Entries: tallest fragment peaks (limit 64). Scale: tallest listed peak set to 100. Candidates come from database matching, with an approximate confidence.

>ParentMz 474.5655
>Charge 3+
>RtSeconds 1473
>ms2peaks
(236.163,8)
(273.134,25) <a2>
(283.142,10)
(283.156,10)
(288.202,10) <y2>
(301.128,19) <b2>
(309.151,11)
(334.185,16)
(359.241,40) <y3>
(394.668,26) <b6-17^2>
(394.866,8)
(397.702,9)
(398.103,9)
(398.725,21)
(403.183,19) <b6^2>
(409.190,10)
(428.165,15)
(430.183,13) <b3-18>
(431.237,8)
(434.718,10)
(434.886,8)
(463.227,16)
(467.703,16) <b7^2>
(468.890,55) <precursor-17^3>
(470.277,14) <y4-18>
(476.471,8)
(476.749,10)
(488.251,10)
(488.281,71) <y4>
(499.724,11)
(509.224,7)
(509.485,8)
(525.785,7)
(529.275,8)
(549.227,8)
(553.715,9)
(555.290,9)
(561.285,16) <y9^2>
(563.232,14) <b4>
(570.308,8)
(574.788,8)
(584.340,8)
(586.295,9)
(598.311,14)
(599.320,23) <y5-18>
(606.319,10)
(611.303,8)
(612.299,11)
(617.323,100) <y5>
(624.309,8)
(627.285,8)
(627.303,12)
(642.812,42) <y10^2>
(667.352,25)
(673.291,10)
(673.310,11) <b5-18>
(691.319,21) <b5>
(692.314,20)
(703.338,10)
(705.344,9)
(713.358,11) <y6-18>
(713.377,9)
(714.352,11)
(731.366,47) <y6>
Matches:
1) HYFDKNEEAIR: 99%
Elemental formula: C63H92N18O20; Monoisotopic mass: 1420.6735 Da; Error: +0.8 ppm; Explained intensity: 56%; Bonds covered: 8 of 10; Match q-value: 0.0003; Precursor neutral mass: 1420.675 Da; Residues the ladder does not order: F3-D4, I10-R11

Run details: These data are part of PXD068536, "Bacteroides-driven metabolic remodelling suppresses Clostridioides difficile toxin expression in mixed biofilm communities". This one is from Phocaeicola dorei CL02T00C15. Recorded for this sample: strain: CL02T00C15; medium: SAB+ broth. Proteins were proteolysed with trypsin. The mass spectrometer used for acquisition was timsTOF Pro.